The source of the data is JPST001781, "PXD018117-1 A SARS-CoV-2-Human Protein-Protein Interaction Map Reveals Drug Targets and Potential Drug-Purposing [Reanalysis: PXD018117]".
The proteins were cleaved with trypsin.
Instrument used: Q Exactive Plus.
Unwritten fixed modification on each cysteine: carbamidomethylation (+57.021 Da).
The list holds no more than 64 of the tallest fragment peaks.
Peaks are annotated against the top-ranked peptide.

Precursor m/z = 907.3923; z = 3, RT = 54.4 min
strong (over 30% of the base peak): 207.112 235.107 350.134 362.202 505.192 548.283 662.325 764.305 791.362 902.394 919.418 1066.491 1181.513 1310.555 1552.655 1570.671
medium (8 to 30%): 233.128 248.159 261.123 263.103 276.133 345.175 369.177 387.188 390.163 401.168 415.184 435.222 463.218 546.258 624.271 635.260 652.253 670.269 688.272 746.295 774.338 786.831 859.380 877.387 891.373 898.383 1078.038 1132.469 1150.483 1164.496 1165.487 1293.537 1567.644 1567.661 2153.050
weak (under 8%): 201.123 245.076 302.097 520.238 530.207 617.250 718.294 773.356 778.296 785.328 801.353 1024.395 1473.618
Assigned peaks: 207.112 is a2, 233.128 is int PY-CO, 235.107 is b2, 245.076 is int DE, 248.159 is y2, 261.123 is int PY, 263.103 is int FD, 276.133 is int FQ, 302.097 is int GDE, 345.175 is y3-NH3, 350.134 is b3, 362.202 is y3, 387.188 is int LGTD, 390.163 is int PYE, 401.168 is int DLGD, 435.222 is a4, 463.218 is b4, 505.192 is int DPYE, 520.238 is b5, 548.283 is y4, 617.250 is b6-H2O, 635.260 is b6, 652.253 is int PYEDF, 662.325 is y5, 746.295 is b7-H2O, 764.305 is b7, 773.356 is y6-H2O, 774.338 is y6-NH3, 791.362 is y6, 859.380 is b8-H2O, 877.387 is b8, 902.394 is y7-NH3, 919.418 is y7, 1066.491 is y8, 1132.469 is b11-H2O, 1150.483 is b11, 1164.496 is y9-NH3, 1181.513 is y9, 1293.537 is y10-NH3, 1310.555 is y10, 1473.618 is y11, 1552.655 is y12-H2O, 1570.671 is y12
Leading candidate: SFDLGDELGTDPYEDFQENWNTK
ID confidence: 0.99
Could also be: none
Calculated monoisotopic mass: 2719.1562 Da | Error: -0.4 ppm | Explained intensity: 86% | Bonds covered: 18 of 22 | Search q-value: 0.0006 | Neutral mass: 2719.155 Da